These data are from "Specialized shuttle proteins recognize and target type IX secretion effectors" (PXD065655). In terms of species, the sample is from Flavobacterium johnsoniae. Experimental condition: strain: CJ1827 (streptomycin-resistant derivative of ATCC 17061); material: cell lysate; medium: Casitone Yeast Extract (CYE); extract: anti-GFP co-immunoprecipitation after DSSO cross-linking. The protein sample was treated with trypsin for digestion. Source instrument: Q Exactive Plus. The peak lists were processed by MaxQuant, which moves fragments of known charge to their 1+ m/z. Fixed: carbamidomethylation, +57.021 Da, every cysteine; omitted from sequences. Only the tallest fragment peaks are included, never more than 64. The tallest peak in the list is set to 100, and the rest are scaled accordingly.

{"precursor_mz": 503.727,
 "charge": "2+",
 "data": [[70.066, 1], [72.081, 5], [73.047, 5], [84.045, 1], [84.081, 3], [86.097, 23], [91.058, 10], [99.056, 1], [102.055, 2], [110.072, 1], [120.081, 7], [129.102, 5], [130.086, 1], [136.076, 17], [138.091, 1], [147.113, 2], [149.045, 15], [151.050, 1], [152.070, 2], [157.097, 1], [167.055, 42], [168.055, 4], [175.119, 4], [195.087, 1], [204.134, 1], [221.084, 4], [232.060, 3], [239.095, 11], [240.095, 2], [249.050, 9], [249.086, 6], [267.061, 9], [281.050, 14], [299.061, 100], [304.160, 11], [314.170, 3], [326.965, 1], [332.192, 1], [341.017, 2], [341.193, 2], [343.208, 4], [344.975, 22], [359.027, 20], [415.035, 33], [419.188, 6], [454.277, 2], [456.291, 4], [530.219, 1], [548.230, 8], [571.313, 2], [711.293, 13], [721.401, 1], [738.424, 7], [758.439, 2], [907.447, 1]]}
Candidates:
  [-17.0265]-QAEEAYNAK | very likely
PTMs: cyclisation to pyroglutamate on the N-terminus
Molecular formula: C43H63N11O17
Intensity explained: 7%
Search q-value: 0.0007
Measured neutral mass: 1005.439 Da
Peak labels:
mz,ion
136.076,imm. Y
129.102,y(1)-18
84.081,imm. K-17
147.113,y(1)
102.055,imm. E
332.192,y(3)
130.086,y(1)-17
84.045,a(1)